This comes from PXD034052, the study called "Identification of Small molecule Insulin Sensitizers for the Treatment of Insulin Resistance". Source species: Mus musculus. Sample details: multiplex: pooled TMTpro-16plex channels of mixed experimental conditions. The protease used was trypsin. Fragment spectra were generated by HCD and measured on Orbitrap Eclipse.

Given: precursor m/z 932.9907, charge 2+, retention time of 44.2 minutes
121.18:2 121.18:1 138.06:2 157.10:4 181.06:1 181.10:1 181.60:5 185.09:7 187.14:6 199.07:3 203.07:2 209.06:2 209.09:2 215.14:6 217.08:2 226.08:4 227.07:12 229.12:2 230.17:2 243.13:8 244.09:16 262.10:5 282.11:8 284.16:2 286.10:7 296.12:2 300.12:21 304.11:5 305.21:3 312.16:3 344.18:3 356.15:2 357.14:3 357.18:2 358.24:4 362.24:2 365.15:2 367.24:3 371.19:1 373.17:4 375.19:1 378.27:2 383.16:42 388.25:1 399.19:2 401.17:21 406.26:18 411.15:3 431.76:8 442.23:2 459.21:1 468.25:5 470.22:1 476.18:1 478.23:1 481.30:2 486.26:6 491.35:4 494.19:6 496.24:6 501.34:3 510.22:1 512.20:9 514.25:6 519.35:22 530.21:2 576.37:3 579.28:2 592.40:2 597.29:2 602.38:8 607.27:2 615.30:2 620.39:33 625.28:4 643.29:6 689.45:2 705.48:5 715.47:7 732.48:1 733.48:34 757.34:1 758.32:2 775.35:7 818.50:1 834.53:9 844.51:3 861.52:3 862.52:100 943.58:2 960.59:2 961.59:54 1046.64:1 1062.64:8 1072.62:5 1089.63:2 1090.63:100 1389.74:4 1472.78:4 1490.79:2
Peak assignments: int PS-28 at 157.10, int PS at 185.09, int IT-28 at 187.14, int DT-18 at 199.07, int SD at 203.07, int IT at 215.14, int DT at 217.08, int EV at 229.12, int LE at 243.13, y2-18 at 244.09, y2 at 262.10, int PSD-18 at 282.11, int SDT-18 at 286.10, int PSD at 300.12, int SDT at 304.11, whole tag at 305.21, int TLE at 344.18, y3-18 at 357.18, y3 at 375.19, a1 at 378.27, int PSDT at 401.17, b1 at 406.26, y4-17 at 459.21, a2 at 491.35, b2-18 at 501.34, int PSDTI at 514.25, b2 at 519.35, a3 at 592.40, b3-18 at 602.38, b3 at 620.39, int PSDTIE at 643.29, a4 at 705.48, b4-18 at 715.47, b4 at 733.48, y7-18 at 757.34, y7-17 at 758.32, y7 at 775.35, a5 at 834.53, b5-18 at 844.51, b5 at 862.52, b6-18 at 943.58, b6 at 961.59, a7 at 1062.64, b7-18 at 1072.62, b7 at 1090.63, b10 at 1389.74, b11-18 at 1472.78, b11 at 1490.79
Sequence: [+304.2071]-TITLEVEPSDTIEN
Certainty: high
Mods: a TMTpro tag on the N-terminus
Chemical formula: C74[13C]7H134N16[15N]2O31
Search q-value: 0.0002
Neutral mass: 1863.967 Da
Order taken from the database: P8-D10, E13-N14